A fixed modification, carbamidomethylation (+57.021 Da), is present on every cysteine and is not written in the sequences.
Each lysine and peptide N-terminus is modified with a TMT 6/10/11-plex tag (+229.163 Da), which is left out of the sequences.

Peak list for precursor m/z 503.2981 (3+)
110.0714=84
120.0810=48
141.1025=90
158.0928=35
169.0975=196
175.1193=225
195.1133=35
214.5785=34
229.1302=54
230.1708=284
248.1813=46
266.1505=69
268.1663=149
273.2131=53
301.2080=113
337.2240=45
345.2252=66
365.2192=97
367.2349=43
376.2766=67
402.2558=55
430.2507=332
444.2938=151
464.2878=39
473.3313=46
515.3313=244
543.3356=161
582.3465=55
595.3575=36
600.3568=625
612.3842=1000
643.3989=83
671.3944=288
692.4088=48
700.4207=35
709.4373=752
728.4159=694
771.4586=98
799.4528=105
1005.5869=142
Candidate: AELGAGAPPAVVAR (almost certain)
Modified residues: only the fixed ones
Bond coverage: 12 of 13
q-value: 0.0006
From protein: MAP7 domain-containing protein 1 (MAP7D1, Q3KQU3)
Measured neutral mass: 1506.872 Da
Stretches of unproven order: V12-A13
Labelled peaks: {"141.10": "internal AP-CO", "158.09": "y1-NH3", "169.10": "internal AP", "175.12": "y1", "195.11": "internal PP", "229.13": "y2-NH3", "230.17": "whole tag", "266.15": "internal APP", "268.17": "internal PAV", "273.21": "a1", "301.21": "b1", "345.23": "y3", "365.22": "internal PPAV", "367.23": "internal PAVV", "402.26": "a2", "430.25": "b2", "444.29": "y4", "464.29": "internal PPAVV", "515.33": "y5", "543.34": "b3", "582.35": "b4-H2O", "595.36": "y6-NH3", "600.36": "b4", "612.38": "y6", "643.40": "a5", "671.39": "b5", "692.41": "y7-NH3", "700.42": "a6", "709.44": "y7", "728.42": "b6", "771.46": "a7", "799.45": "b7"}

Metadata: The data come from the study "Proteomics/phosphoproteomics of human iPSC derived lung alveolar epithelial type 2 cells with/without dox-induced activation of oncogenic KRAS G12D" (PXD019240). Derived from Homo sapiens. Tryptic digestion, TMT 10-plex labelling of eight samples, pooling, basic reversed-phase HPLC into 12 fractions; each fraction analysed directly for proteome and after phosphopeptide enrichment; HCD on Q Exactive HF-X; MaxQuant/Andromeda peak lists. Experimental condition: strain: iPSC line with NKX2-1 GFP and SFTPC tdTomato reporters; material: iPSC-derived alveolar epithelial type 2 cells; genotype: doxycycline-inducible KRAS G12D in AAVS1; extract: whole proteome; tmt mix: doxycycline vs vehicle. Protease: trypsin. Tandem mass spectra were obtained on Q Exactive HF-X. Peaks come from MaxQuant's processed lists, in which most multiply charged fragments are given as 1+.